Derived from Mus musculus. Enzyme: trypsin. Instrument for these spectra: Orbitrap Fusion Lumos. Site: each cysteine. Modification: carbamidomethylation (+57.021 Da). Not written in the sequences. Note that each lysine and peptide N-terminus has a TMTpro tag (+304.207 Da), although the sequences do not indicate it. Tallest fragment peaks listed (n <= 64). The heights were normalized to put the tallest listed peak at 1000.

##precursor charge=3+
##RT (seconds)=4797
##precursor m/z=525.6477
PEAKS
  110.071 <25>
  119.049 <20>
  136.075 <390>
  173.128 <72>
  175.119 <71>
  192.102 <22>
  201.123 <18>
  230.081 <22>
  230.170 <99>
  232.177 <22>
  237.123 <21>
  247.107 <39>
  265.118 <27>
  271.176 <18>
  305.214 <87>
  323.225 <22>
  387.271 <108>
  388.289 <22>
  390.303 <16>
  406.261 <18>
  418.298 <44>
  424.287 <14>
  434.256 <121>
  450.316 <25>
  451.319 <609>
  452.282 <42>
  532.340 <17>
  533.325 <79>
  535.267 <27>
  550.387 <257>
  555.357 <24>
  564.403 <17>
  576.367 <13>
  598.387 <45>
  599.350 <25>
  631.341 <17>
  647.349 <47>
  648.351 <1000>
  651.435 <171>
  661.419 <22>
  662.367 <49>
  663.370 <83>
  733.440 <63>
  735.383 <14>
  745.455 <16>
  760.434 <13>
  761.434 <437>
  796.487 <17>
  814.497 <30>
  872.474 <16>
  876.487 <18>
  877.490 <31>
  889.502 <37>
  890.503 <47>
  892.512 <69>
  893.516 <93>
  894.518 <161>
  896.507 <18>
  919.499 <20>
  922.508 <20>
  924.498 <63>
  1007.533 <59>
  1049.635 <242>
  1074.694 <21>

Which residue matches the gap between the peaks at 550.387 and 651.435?
Spacing 101.048 -> threonine (T), residue mass 101.048.

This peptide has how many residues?
Length: 8 residues.

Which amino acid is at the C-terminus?
Lysine (K).

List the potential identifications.
1) EVDIYTVK, 0.99

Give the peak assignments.
648.351 b3 | 451.319 y1 | 761.434 b4 | 136.075 imm Y | 550.387 y2 | 651.435 y3 | 434.256 b1 | 305.214 intact tag | 533.325 b2 | 173.128 internal TV-CO | 924.498 b5 | 733.440 a4 | 1007.533 b6-H2O | 247.107 internal YT-H2O | 814.497 y4 | 265.118 internal YT | 237.123 internal YT-CO | 201.123 internal TV | 406.261 a1 | 896.507 a5 | 796.487 y4-H2O